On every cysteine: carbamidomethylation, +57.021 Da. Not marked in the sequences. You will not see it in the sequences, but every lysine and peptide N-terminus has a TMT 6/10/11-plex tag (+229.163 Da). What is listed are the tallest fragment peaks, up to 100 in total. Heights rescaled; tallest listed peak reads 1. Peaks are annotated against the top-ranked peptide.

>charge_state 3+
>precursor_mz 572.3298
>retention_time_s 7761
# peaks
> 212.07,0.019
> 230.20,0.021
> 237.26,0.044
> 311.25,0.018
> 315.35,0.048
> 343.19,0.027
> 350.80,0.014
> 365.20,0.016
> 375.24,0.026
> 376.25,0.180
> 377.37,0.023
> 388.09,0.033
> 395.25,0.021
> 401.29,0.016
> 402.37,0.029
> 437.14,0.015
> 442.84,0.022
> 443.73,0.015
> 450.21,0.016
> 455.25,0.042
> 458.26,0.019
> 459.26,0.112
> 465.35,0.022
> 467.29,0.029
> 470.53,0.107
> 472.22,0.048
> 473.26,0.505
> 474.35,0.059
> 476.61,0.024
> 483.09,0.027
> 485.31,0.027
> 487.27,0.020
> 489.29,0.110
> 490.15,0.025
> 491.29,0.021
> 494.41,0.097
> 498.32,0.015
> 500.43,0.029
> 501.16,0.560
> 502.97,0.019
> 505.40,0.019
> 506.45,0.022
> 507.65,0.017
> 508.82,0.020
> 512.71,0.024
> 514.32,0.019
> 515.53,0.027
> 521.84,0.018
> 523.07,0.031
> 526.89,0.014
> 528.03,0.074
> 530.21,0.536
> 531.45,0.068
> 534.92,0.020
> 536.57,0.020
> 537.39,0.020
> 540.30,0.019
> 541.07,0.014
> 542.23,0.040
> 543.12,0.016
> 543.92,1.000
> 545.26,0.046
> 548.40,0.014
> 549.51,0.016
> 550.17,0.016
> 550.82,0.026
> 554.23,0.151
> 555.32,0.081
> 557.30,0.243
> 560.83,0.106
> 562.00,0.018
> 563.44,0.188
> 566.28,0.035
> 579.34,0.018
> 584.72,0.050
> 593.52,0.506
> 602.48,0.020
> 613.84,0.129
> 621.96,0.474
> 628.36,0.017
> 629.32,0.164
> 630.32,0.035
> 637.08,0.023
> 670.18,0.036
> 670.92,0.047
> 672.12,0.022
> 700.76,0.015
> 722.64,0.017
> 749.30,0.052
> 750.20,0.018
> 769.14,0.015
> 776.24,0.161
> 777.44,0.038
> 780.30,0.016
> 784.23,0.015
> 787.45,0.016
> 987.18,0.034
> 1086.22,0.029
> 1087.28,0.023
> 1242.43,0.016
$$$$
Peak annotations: y1 +K at 376.25 | y2 +P at 473.26 | y3 +G at 530.21 | y4 +V at 629.32 | y7²⁺ +PNV at 470.53 | b4 at 776.24 | b6²⁺ +PN at 494.41 | b7²⁺ +V at 543.92 | b8²⁺ +V at 593.52 | b9²⁺ +G at 621.96 | y2-H2O at 455.25 | y1+i at 377.37 | y2+i at 474.35 | y4+i at 630.32 | b4+i at 777.44
Putative IDs:
1. CLCLPNVVGPK (99%)
Mods: only the fixed ones
Calculated monoisotopic mass: 1713.9676 Da
Error: +0.0 ppm
Matched intensity: 52%
Backbone bonds with an ion: 6 of 10
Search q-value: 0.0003
Protein match: Laminin subunit beta-3 (LAMB3, Q13751)
Residues: 451-461

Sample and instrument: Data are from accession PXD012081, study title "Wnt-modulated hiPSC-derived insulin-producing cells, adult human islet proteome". Organism: Homo sapiens. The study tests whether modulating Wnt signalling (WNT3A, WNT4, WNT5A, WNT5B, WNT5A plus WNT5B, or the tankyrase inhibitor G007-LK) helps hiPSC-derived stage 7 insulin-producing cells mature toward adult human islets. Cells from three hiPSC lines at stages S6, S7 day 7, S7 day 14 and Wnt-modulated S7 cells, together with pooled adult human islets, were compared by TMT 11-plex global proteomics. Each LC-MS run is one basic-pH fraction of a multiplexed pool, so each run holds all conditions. Conditions of this sample: run type: fraction series; material: hiPSC-derived pancreatic endocrine cells and adult pancreatic islets (mixed in TMT pool); extract: basic pH reversed-phase peptide fraction. Peptides were generated by digestion with trypsin. Setup: Orbitrap Fusion, CID. Fragment masses are of low resolution, good to about 0.5 m/z.